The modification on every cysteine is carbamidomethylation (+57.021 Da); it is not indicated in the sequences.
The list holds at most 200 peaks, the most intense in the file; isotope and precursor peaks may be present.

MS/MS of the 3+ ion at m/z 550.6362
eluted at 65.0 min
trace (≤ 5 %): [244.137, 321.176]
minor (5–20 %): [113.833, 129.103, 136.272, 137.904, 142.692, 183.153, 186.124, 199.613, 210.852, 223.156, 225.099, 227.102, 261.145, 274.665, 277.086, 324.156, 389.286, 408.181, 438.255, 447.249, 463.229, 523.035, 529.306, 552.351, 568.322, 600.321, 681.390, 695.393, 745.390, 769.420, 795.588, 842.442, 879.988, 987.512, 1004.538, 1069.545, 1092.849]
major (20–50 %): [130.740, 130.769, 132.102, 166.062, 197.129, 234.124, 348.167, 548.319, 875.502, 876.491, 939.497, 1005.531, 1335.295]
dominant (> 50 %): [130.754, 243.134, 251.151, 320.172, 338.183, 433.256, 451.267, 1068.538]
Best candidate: IHSLPPEGKLGIM(ox)EL 99%
Modified residues: oxidation on M13
Intensity explained: 54%
Bond coverage: 9 of 14
From protein: Cytochrome c oxidase subunit 8A, mitochondrial (COX8A, P10176)
Marked peaks:
y_1 132.102
internal GK 186.124
a_2 223.156
internal HS 225.099
internal PE 227.102
y_2-H2O 243.134
y_2-H2O isotope 244.137
b_2 251.151
y_2 261.145
b_5++ 274.665
internal M(ox)E 277.086
b_3-H2O 320.172
b_3-H2O isotope 321.176
internal PPE 324.156
b_3 338.183
y_3 408.181
b_4-H2O 433.256
b_4 451.267
parent-CH4SO+++ 529.306
b_5 548.319
y_11-CH4SO++ 568.322
y_11++ 600.321
y_8 876.491
y_9-H2O 987.512
y_9 1005.531

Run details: The sample is from Homo sapiens. Data were acquired on peptides that had not been treated with a protease. The experiment used Q Exactive HF as its mass spectrometer.